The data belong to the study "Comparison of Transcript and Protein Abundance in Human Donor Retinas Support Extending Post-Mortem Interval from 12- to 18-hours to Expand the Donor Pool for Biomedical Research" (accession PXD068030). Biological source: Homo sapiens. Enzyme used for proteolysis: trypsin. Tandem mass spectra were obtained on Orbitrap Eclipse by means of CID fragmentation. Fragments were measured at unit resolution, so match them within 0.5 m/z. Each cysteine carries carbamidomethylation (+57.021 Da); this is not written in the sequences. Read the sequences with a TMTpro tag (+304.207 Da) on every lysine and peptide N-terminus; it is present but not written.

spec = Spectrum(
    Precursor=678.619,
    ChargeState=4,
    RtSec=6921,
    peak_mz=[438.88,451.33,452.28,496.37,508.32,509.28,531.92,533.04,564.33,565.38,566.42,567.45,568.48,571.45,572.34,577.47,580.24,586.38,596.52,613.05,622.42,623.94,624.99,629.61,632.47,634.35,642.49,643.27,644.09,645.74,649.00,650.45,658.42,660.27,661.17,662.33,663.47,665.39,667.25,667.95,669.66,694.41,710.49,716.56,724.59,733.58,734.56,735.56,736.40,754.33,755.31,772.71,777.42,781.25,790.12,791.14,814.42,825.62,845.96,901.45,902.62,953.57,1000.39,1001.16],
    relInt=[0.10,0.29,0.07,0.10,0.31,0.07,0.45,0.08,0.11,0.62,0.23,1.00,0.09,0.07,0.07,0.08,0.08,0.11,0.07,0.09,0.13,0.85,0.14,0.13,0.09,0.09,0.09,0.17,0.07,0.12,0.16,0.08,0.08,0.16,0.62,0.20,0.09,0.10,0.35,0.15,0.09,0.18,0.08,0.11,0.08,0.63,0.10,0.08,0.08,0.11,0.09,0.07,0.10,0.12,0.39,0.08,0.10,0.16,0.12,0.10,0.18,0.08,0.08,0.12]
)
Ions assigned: [(451.33, "y1 +K"), (508.32, "y2 +G"), (565.38, "y3 +G"), (694.41, "y4 +E"), (733.58, "y11^2+"), (790.12, "y12^2+ +L"), (825.62, "y13^2+ +A"), (777.42, "b4"), (531.92, "b7^2+ +VDA"), (567.45, "b8^2+ +A"), (667.25, "b10^2+ +LS"), (845.96, "b13^2+ +DLE"), (902.62, "b14^2+ +I"), (452.28, "y1 iso1"), (509.28, "y2 iso1"), (566.42, "y3 iso1")]
Best candidate: EVDEVDAALSDLEITLEGGK, probability 99%
Formula: C105[13C]14H197N23[15N]4O43 | Calculated monoisotopic mass: 2710.4410 Da | Cleavages seen: 11 of 19 | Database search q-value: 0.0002 | Taxon: Homo sapiens | Measured neutral mass: 2710.447 Da | Order taken from the database: E1-E4, V5-A7, D11-E13, T15-L16